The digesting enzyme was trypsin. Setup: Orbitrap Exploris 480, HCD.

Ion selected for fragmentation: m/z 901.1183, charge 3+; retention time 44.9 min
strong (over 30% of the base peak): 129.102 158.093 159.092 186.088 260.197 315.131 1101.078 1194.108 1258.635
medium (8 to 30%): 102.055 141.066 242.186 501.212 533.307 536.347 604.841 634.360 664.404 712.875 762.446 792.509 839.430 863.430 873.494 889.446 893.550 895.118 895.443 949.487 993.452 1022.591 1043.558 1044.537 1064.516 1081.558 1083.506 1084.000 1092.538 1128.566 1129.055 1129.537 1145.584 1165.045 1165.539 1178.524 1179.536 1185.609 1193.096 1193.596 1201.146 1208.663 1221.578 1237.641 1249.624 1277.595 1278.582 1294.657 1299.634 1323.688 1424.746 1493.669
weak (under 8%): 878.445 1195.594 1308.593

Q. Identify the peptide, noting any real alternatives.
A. NAEWDSFRTAVTDWETKQYLKI
Estimated confidence: high
Competing matches: none close

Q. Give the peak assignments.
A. immonium E 102.06, a2 158.09, immonium W 159.09, b2 186.09, y2-H2O 242.19, y2 260.20, b3 315.13, b4 501.21, internal KQYL 533.31, y4 536.35, y9^2 604.84, y5 664.40, y11^2 712.88, y6 792.51, y7 893.55, precursor-H2O^3 895.12, precursor-NH3^3 895.44, y8 1022.59, y17^2 1043.56, b18^2 1083.51, b18^2 M+1 1084.00, y18^2 1101.08, b19^2 1165.05, b19^2 M+1 1165.54, b10 1178.52, b10 M+1 1179.54, y19-NH3^2 1185.61, y19^2 1194.11, y9 1208.66, b20^2 1221.58, y20-H2O^2 1249.62, y20^2 1258.64, b11 1277.60, y10 1323.69, y11 1424.75, b13 1493.67

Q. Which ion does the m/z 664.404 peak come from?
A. m/z 664.404 is y5: the last 5 residues (QYLKI), charge 1+.